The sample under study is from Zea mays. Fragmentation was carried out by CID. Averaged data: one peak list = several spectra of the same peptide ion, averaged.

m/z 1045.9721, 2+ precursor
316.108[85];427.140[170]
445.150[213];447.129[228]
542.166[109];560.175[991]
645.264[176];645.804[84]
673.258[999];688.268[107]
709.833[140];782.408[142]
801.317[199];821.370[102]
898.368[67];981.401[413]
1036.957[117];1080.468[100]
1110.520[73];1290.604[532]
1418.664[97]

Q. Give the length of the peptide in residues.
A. Residue count: 19.

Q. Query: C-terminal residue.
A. The residue is lysine (K).

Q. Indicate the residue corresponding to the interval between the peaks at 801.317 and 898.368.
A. The observed gap, 97.051, agrees with the residue mass of proline (P), 97.053.

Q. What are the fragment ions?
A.
y8: 821.370
y9 +C[Carbamidomethyl]: 981.401
y10 +V: 1080.468
y12 +PL: 1290.604
y12²⁺: 645.804
y13 +Q: 1418.664
y13²⁺: 709.833
b3 +[Acetyl]-ADS: 316.108
b4 +E: 445.150
b5 +D: 560.175
b6 +I: 673.258
b7 +Q: 801.317
b8 +P: 898.368
b10 +LV: 1110.520
b4-H2O: 427.140
b5-H2O: 542.166
a6: 645.264
prec-H2O²⁺: 1036.957
int DSED: 447.129

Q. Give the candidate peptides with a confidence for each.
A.
#1 [Acetyl]-ADSEDIQPLVC[Carbamidomethyl]DNGTGMVK (prob. 99%)